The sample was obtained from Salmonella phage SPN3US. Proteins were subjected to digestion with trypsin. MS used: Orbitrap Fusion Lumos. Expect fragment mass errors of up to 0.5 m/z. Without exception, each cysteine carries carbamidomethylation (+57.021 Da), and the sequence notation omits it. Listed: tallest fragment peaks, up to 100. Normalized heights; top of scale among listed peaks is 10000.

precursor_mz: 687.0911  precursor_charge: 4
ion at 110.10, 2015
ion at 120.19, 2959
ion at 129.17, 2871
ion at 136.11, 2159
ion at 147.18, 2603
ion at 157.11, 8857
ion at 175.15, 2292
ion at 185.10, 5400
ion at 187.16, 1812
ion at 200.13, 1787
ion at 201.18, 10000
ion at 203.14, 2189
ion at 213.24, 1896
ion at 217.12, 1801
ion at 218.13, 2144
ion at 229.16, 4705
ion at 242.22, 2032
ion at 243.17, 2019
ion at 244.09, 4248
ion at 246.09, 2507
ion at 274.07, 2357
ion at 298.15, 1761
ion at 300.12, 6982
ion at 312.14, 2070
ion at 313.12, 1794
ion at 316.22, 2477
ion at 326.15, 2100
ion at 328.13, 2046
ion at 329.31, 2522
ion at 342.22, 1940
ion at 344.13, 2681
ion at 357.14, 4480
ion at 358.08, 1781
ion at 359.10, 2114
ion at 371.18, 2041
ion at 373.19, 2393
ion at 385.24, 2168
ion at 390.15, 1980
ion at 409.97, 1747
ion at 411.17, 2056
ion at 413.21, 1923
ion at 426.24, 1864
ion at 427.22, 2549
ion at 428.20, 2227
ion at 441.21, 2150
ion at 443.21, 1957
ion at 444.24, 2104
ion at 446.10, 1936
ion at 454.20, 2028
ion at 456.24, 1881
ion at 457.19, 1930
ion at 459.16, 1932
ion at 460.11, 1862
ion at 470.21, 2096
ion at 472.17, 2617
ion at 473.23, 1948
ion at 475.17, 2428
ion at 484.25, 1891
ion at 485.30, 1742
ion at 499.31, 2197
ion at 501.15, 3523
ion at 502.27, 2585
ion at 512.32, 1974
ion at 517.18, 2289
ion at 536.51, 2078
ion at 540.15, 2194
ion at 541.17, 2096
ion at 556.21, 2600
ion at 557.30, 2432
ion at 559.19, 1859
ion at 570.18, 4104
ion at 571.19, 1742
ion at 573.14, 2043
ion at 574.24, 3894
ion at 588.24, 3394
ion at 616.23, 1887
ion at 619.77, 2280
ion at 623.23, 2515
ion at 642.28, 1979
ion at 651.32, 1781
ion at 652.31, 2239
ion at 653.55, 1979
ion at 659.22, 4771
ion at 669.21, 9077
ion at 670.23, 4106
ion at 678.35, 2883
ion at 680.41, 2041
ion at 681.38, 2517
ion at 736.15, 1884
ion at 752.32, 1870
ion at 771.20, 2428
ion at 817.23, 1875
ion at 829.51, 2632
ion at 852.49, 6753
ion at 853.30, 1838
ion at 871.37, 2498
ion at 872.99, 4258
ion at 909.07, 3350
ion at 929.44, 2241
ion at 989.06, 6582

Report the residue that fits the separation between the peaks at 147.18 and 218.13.
Subtraction gives 70.95, which matches the residue mass of alanine (A) (71.04).

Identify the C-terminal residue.
K (lysine).

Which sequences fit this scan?
ALDIAGDICIYTNHFHTIEELTAK (confidence 0.99)

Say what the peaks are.
110.10 (imm(H)) | 120.19 (imm(F)) | 136.11 (imm(Y)) | 147.18 (y1) | 157.11 (a2) | 185.10 (b2) | 218.13 (y2) | 300.12 (b3) | 413.21 (b4) | 484.25 (b5) | 852.49 (y14^2+) | 909.07 (y15^2+) | 929.44 (b9) | 989.06 (y16^2+)